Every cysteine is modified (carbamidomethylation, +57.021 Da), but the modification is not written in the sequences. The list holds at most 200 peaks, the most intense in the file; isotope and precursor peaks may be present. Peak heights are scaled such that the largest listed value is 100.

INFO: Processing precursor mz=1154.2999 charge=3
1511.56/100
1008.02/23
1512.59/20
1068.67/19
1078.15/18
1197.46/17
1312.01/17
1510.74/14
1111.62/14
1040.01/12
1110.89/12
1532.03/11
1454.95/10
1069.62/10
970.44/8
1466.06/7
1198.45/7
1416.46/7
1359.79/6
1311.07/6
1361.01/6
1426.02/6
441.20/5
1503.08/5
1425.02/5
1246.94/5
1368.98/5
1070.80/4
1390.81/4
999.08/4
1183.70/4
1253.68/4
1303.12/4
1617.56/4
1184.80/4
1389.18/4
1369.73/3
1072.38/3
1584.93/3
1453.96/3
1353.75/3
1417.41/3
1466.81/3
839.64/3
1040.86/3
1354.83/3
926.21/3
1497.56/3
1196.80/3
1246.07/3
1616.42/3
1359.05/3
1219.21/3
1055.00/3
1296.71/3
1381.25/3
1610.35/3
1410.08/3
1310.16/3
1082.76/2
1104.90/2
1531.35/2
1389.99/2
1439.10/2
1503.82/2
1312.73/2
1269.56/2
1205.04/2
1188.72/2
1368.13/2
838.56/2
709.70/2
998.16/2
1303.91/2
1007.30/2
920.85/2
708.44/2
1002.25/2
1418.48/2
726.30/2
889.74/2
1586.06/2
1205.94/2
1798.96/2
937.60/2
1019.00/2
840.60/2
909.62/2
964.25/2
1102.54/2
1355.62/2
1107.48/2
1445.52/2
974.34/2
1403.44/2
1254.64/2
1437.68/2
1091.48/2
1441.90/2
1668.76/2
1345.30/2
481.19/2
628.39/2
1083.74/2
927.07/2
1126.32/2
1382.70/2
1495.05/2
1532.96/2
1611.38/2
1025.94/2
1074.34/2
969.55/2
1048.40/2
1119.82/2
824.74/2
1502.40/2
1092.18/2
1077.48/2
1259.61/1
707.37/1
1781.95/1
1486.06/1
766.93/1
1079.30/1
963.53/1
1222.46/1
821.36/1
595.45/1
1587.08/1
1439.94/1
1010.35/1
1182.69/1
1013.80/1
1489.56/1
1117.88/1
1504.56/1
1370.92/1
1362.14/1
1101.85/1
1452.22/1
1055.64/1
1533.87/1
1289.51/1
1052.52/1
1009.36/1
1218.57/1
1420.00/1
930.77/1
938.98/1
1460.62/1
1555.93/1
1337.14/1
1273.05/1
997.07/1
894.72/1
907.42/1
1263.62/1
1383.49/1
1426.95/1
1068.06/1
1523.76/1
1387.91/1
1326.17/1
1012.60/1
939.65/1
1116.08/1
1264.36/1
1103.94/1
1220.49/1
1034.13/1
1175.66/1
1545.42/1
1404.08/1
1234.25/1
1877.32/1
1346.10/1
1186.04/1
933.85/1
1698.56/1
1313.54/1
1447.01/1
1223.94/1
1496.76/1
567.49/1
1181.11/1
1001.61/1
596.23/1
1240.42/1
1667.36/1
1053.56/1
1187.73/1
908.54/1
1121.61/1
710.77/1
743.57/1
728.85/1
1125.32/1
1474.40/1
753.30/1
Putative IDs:
- DQGVGGVLISVAKGHLMTLCAGLDPNRFLPIVL (near certain, 99%)
Mass error: +1.3 ppm; Bond coverage: 10 of 32; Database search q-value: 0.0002; Protein: NAD-dependent malic enzyme (mae2, P40375); Order not shown by the fragments: D1-G5, G6-I9, S10-L16, T18-L19, C20-A21, L23-D24, P25-L29, I31-L33
Identified fragments:
1008.02 → b(29)+++
1068.67 → y(9)
1197.46 → b(24)++
1312.01 → y(24)++
1510.74 → b(29)++
1040.01 → b(30)+++
1110.89 → b(32)+++ or y(20)-NH3++
1532.03 → b(16)
1069.62 → y(9) iso1
1503.08 → y(28)++
1584.93 → y(14)
1353.75 → y(12)
1354.83 → y(12) iso1
1296.71 → y(11)
708.44 → b(8)-H2O
1586.06 → y(14) iso1
1798.96 → y(16)
909.62 → b(10)-NH3
1532.96 → b(16) iso1

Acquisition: Taxon: Schizosaccharomyces pombe OY26. Sample conditions: strain: oy26; material: whole cell lysate; extract: in-gel digest with AspN. Cleaved with Asp-N. Run on LTQ Orbitrap Elite, fragmented with CID. MS2 resolution: low (0.5 m/z tolerance).